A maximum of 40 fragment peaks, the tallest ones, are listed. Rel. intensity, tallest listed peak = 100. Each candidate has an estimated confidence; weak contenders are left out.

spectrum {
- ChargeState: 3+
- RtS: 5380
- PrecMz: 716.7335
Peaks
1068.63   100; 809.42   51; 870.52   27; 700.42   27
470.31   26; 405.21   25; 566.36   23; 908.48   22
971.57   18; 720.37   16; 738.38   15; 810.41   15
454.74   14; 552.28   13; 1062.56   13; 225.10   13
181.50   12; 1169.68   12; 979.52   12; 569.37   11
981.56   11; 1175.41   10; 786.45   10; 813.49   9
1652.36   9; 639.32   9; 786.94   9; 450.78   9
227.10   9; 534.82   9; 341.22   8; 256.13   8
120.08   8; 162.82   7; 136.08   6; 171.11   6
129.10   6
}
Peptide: SHVDISVAVATPTGLMVPVVR
Chance of being right: 99%
Modifications: none
Molecular formula: C95H162N26O28S
Share of listed intensity explained: 76%
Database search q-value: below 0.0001
Protein match: dihydrolipoyllysine-residue succinyltransferase (TGME49_219550, A0A125YJF1)
Position in protein: 330-350
Species: Toxoplasma gondii
Order not shown by the fragments: S1-H2, V3-I5, P18-R21
Peak labels:
y10: 1068.63
b8: 809.42
y8: 870.52
y6: 700.42
y4: 470.31
b8²⁺: 405.21
b9: 908.48
y9: 971.57
b7-H2O: 720.37
b7: 738.38
b9²⁺: 454.74
b5: 552.28
b11-H2O: 1062.56
b2: 225.10
y11: 1169.68
b10: 979.52
y5: 569.37
y7: 813.49
b6: 639.32
y10²⁺: 534.82
internal VAVA: 341.22
internal PTG: 256.13
internal VA: 171.11

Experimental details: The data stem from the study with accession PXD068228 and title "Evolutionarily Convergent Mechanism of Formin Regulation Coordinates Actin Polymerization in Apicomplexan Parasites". organism=Toxoplasma gondii ME49. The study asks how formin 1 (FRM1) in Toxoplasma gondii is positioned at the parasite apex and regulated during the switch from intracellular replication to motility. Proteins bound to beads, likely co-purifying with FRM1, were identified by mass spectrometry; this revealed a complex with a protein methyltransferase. Recorded for this sample: strain: ME49; extract: in-gel tryptic digest. Protease used: trypsin. Acquired on Orbitrap Eclipse.